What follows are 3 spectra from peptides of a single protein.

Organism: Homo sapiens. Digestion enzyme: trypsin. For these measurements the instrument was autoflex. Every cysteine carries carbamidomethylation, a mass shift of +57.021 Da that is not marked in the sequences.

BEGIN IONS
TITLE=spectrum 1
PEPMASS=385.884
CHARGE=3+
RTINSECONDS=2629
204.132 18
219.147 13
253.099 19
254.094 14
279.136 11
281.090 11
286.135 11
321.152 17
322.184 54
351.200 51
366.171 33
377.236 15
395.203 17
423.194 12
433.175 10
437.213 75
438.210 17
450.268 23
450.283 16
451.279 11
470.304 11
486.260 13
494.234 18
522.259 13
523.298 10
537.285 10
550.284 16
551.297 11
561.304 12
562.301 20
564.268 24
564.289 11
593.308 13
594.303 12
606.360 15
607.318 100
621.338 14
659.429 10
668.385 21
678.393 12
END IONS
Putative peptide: AIHDLGVVFGK 99%
Marked peaks:
mz,ion
204.132,y2
351.200,y3
450.268,y4
606.360,y6
486.260,y9++
322.184,b3
437.213,b4
550.284,b5
607.318,b6
286.135,int DLG
366.171,int IHD
423.194,int HDLG

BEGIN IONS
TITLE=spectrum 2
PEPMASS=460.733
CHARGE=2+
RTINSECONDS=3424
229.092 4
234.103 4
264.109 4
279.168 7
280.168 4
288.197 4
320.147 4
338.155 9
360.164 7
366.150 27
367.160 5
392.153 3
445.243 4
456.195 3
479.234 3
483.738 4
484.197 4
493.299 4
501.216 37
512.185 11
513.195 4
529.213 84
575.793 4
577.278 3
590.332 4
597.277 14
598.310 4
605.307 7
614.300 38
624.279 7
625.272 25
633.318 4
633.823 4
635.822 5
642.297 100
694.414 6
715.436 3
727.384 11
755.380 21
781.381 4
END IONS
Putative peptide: HGGNYLLF 95%
Marked peaks:
mz,ion
279.168,y2
366.150,b4
529.213,b5
642.297,b6
755.380,b7
512.185,b5-NH3
625.272,b6-NH3
338.155,a4
501.216,a5
614.300,a6
727.384,a7
229.092,int GGN
392.153,int GGNY

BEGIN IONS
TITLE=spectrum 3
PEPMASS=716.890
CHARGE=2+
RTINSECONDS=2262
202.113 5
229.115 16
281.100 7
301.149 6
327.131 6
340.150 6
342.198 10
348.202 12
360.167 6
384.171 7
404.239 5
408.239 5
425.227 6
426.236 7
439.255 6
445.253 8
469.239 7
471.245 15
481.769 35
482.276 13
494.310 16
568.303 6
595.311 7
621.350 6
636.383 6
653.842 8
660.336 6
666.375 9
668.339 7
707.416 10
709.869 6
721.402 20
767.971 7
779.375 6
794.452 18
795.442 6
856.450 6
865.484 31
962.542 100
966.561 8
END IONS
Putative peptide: LDLEPASAAAPLHK 99%
Marked peaks:
mz,ion
494.310,y4
636.383,y6
707.416,y7
794.452,y8
865.484,y9
962.542,y10
481.769,y10++
229.115,b2
342.198,b3
471.245,b4
568.303,b5
301.149,int ASAA
348.202,int PLH
469.239,int PASAAA

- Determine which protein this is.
  Tensin-1 (TNS1, Q9HBL0).